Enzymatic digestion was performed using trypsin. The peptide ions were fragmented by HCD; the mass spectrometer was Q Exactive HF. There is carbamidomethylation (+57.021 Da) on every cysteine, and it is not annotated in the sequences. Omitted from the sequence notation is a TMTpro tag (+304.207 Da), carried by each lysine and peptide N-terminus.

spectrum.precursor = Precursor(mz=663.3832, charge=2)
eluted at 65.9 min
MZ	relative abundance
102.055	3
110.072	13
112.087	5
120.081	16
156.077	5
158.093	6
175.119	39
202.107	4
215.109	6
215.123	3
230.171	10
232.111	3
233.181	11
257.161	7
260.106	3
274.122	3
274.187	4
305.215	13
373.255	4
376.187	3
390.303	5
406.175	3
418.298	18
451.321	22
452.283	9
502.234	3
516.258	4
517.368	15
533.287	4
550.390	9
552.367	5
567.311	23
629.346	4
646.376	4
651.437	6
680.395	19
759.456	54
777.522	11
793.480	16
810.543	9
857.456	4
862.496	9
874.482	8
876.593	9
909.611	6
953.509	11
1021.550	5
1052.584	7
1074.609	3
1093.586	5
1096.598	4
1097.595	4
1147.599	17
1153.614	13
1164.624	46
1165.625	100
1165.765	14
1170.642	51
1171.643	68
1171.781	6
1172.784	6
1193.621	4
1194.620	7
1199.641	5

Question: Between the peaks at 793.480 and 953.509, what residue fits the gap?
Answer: Observed 160.029, residue mass 160.031, matched to cysteine (C) with carbamidomethylation.

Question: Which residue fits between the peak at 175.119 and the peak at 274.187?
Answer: gap=99.068; residue=valine (V); residue mass=99.068

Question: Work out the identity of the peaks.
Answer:
y1 175.119
y2 274.187
y3 373.255
y4 533.287
y5 646.376
y6 759.456
y7 874.482
b1 452.283
b2 567.311
b3 680.395
b4 793.480
b5 953.509
b6 1052.584
y1-NH3 158.093
y2-NH3 257.161
y4-NH3 516.258
y5-NH3 629.346
y7-NH3 857.456
int(DILC) 502.234
immonium R-NH3 112.087
immonium F 120.081
whole tag 305.215

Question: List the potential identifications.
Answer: FDILCVVR
Certainty: secure

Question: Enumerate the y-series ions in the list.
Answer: y1, y2, y3, y4, y5, y6 and y7.

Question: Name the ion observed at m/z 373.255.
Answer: The identity of the m/z 373.255 peak is y3: the last 3 residues (VVR), charge 1+.

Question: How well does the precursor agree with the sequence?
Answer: theoretical_mz=663.3822; error=+1.6 ppm.

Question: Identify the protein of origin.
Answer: DNA replication licensing factor MCM2 (MCM2, P49736), residues 657 to 664.